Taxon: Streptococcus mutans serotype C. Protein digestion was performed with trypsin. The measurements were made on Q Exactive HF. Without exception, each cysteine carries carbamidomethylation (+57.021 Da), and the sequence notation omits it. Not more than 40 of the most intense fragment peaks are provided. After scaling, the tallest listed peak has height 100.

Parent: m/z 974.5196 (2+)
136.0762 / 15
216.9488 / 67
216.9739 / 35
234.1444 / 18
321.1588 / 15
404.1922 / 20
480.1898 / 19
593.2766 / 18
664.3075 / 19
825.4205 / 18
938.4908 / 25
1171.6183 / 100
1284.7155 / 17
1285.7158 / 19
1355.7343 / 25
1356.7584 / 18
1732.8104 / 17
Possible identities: {"AGGYMIALPKEDQNLLSK": "90%"}
PTMs: none; Chemical formula: C86H142N22O27S; Monoisotopic mass: 1947.0135 Da; Cleavages seen: 5 of 17; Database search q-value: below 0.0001; Protein's organism: Streptococcus mutans; Measured neutral mass: 1947.025 Da
Ions assigned:
- y2+, 234.1444
- y10+, 1171.6183
- y11+, 1284.7155
- y12+, 1355.7343
- b5+, 480.1898
- b6+, 593.2766
- b7+, 664.3075
- imm. Y, 136.0762
- y11+ isotope, 1285.7158